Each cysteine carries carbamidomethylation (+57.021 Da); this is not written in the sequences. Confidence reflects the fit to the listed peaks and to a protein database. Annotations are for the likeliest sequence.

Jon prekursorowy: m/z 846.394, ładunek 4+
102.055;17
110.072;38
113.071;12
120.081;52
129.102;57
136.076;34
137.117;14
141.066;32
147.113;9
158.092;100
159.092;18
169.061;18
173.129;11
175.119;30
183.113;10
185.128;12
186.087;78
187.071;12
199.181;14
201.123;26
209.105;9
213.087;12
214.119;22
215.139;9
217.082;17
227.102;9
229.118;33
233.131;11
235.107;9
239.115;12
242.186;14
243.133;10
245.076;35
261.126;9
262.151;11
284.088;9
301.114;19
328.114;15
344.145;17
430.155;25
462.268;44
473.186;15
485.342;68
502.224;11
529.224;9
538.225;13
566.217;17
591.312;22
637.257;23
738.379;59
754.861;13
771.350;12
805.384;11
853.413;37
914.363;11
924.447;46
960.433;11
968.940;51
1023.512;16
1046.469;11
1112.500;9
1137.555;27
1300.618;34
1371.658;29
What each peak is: 102.055 (Imm-E); 110.072 (Imm-H); 120.081 (Imm-F); 136.076 (Imm-Y); 158.092 (a2); 169.061 (b2-NH3); 173.129 (int SL-CO); 175.119 (y1); 183.113 (int SL-H2O); 185.128 (int IA); 186.087 (b2); 187.071 (int AD); 201.123 (int SL); 209.105 (int HA); 213.087 (int DP); 214.119 (int NV); 215.139 (int EL-CO); 217.082 (int TD); 229.118 (int EV); 233.131 (int M(ox)I-CO); 235.107 (int AY); 239.115 (int TH); 242.186 (int LK); 243.133 (int EL); 245.076 (int DE); 261.126 (int M(ox)I); 262.151 (y2); 284.088 (b3-NH3); 301.114 (b3); 328.114 (int DPD); 344.145 (int DEV); 430.155 (b4); 462.268 (y4); 473.186 (int DEVE); 529.224 (b5); 566.217 (int PDDTH); 591.312 (y5); 637.257 (int PDDTHA); 738.379 (y6); 754.861 (y13²⁺); 771.350 (b7); 805.384 (y14²⁺); 853.413 (y7); 924.447 (y8); 960.433 (y17-NH3²⁺); 968.940 (y17²⁺); 1023.512 (y9); 1112.500 (y20²⁺); 1137.555 (y10); 1300.618 (y11); 1371.658 (y12)
Proposed sequence: NADEVELKM(ox)IATDPDDTHAYNVADFESLSR
Posterior probability: 99%
Mods: oxidation on M9
Monoisotopic mass: 3381.5307 Da
Share of listed intensity explained: 81%
Bond coverage: 20 of 29
Protein match: Collagen alpha-1(XII) chain (COL12A1, Q99715)
Protein positions: 1337-1366
Species: Homo sapiens

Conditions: organism=Homo sapiens. Digestion protease: trypsin. The spectra were recorded with HCD fragmentation.